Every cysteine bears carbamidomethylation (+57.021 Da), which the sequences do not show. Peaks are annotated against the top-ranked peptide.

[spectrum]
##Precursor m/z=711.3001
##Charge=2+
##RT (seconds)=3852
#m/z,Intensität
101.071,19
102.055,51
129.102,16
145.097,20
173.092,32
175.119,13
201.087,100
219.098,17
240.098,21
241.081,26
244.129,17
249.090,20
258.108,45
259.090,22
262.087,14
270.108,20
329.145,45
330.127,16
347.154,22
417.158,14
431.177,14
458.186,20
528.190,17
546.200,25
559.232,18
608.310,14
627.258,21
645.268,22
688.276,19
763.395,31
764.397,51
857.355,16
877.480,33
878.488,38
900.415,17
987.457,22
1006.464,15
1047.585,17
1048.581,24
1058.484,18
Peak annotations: y2 at 219.098 | y3 at 347.154 | b4 at 417.158 | b5 at 546.200 | b6 at 645.268 | y2-H2O at 201.087 | y3-H2O at 329.145 | y3-NH3 at 330.127 | y4-H2O at 458.186 | b3-H2O at 270.108 | b5-H2O at 528.190 | b6-H2O at 627.258 | TEAE internal at 431.177 | imm. Q at 101.071 | imm. E at 102.055
Proposed peptide: GTEEEVTEAEQEA
Probability correct: 0.90
Mods: none
Monoisotopic mass: 1420.5842 Da
Share of listed intensity explained: 42%
Backbone bonds with an ion: 5 of 12
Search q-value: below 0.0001
Neutral mass: 1420.586 Da

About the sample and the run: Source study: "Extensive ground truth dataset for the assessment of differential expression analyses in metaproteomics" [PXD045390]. Digestion of the proteins employed trypsin. Fragmentation by HCD; spectra measured on Orbitrap Exploris 480.